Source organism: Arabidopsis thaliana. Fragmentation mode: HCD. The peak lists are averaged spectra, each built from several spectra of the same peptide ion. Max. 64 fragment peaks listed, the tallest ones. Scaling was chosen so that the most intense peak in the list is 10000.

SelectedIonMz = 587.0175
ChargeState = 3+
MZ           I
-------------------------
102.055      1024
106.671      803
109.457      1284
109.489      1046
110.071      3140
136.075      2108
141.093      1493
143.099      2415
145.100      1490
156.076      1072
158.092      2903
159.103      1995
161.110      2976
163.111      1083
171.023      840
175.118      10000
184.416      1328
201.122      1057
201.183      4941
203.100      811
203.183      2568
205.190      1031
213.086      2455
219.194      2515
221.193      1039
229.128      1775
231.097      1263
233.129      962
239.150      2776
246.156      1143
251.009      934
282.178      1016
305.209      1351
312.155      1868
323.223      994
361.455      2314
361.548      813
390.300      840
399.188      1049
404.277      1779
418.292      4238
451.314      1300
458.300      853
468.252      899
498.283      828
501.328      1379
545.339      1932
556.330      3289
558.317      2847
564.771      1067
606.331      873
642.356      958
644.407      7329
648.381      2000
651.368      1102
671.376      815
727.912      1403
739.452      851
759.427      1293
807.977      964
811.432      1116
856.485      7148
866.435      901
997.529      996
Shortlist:
1) (itraq8)-ITEVRPDVSLVAR | 0.99
Theoretical neutral mass: 1758.0306 Da
Matched intensity: 53%
Cleavages seen: 9 of 12
Residues the ladder does not order: T2-E3, V4-R5, L10-V11
Fragment ions: 175.12 is y1 | 246.16 is y2 | 458.30 is y4 | 545.34 is y5 | 644.41 is y6 | 759.43 is y7 | 856.49 is y8 | 556.33 is y10++ | 671.38 is y12++ | 418.29 is b1 | 648.38 is b3 | 558.32 is b7++ | 651.37 is b9++ | 158.09 is y1-NH3 | 229.13 is y2-NH3 | 498.28 is y9-NH3++ | 501.33 is b2-H2O | 642.36 is b9-H2O++ | 390.30 is a1 | 201.12 is int. SL | 203.10 is int. TE-CO | 213.09 is int. PD | 231.10 is int. TE | 312.16 is int. PDV | 399.19 is int. PDVS | 468.25 is int. VRPD | 102.06 is immonium E | 305.21 is intact tag